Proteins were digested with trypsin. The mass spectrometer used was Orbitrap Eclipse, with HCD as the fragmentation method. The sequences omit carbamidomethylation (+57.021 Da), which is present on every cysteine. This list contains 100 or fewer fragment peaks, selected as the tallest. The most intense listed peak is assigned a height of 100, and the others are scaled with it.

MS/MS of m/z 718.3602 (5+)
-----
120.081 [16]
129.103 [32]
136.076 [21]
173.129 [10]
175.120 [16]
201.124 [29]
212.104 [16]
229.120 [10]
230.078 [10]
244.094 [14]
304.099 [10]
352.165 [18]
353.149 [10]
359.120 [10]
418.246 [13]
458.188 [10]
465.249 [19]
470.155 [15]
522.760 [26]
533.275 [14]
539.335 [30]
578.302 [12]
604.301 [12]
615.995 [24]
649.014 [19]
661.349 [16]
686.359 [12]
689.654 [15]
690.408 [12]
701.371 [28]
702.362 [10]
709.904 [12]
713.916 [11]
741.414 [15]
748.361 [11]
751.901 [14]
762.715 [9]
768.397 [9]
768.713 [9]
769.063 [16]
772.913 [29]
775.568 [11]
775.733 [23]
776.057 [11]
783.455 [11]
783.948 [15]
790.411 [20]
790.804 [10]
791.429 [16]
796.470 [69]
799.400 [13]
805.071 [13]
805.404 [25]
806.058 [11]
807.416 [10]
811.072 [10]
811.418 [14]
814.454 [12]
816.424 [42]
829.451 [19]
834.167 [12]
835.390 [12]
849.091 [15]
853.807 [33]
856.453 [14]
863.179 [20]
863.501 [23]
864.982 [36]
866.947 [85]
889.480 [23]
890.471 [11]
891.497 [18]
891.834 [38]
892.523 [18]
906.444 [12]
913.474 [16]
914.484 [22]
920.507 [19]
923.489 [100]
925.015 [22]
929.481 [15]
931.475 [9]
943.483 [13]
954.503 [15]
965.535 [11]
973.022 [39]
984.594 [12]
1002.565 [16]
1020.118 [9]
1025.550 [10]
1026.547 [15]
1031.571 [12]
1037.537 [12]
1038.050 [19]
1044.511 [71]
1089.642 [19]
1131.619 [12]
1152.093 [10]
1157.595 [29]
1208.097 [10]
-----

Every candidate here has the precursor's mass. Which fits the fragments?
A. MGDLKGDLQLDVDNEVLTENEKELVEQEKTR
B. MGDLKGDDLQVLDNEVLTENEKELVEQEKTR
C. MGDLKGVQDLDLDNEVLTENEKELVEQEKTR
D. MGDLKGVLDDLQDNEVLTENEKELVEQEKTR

Option D.

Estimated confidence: 99%
Peak assignments: 175.120 y1+; 790.411 y6+; 889.480 y7+; 1002.565 y8+; 1131.619 y9+; 751.901 y12++; 816.424 y13++; 866.947 y14++; 578.302 y14+++; 923.489 y15++; 615.995 y15+++; 973.022 y16++; 649.014 y16+++; 1037.537 y17++; 1152.093 y19++; 768.397 y19+++; 811.072 y20+++; 304.099 b3+; 701.371 b7+; 814.454 b8+; 929.481 b9+; 465.249 b9++; 1044.511 b10+; 522.760 b10++; 1157.595 b11+; 686.359 y11-NH3++; 807.416 y13-H2O++; 914.484 y15-H2O++; 359.120 internal DNE; 458.188 internal DNEV